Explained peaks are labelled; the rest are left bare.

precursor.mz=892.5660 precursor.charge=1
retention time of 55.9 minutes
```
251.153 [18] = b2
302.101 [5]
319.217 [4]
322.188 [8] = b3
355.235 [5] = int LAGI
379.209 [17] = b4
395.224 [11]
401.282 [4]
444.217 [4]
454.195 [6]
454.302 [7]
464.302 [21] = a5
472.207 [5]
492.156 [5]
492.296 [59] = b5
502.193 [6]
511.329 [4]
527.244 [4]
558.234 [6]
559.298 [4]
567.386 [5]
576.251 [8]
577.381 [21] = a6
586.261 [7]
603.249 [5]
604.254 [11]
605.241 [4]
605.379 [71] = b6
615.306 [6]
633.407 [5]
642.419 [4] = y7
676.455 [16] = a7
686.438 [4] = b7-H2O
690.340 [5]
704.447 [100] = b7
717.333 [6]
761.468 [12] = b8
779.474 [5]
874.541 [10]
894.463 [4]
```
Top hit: HLAGILVGL
Confidence in the match: 0.80
Other possibilities: LHQLLVVA (0.20)
Measured neutral mass: 891.559 Da

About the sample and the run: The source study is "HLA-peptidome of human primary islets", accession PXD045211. The sample was prepared from Homo sapiens. Recorded for this sample: material: pancreatic islets; clinical group: non-diabetic donor; treatment: none (untreated); extract: HLA class I-bound peptides (W6/32 immunoprecipitation). The peptides were analyzed without enzymatic digestion. The instrument used was timsTOF SCP.